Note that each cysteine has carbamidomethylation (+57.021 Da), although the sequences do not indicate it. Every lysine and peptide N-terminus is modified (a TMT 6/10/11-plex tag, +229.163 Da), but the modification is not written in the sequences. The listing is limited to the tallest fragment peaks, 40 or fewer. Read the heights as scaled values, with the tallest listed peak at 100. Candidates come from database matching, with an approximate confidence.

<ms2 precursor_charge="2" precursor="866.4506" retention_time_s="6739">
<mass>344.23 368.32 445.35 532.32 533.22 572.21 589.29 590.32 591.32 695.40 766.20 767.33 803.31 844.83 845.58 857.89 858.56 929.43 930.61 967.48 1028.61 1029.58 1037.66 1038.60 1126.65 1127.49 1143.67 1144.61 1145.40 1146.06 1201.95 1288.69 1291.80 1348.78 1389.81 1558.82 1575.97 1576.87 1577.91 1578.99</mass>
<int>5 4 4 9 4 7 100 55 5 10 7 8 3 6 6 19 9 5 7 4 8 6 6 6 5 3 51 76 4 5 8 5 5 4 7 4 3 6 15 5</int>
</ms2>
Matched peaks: y_5 at 589.29 | y_7 at 803.31 | y_9 at 1037.66 | b_1 at 344.23 | b_2 at 445.35 | b_3 at 532.32 | b_4 at 695.40 | b_6 at 929.43 | b_7 at 1028.61 | b_8 at 1143.67 | y_3-17 at 368.32 | y_5-17 at 572.21 | b_8-17 at 1126.65 | b_3 isotope at 533.22 | b_7 isotope at 1029.58 | b_8-17 isotope at 1127.49
Proposed peptides:
- NTSYAYVDFGPLR (99%)
Modified residues: only the fixed ones
Chemical formula: C77[13C]4H119N18[15N]O23
Theoretical neutral mass: 1730.8831 Da
Intensity explained: 45%
Cleavages seen: 7 of 12
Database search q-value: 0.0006
Protein: Glycosyl group 1 family protein (PAPYR_8754, A0ABQ8UA14)

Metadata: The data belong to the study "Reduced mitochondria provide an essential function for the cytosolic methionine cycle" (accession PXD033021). Sample species: Paratrimastix pyriformis. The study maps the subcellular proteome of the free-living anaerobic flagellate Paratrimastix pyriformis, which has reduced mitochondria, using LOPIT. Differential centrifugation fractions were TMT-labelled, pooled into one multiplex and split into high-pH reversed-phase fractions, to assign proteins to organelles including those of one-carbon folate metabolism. Protein digestion was performed with trypsin. Acquired on Orbitrap Fusion with CID. Low-resolution MS/MS; allow 0.5 m/z on fragment masses.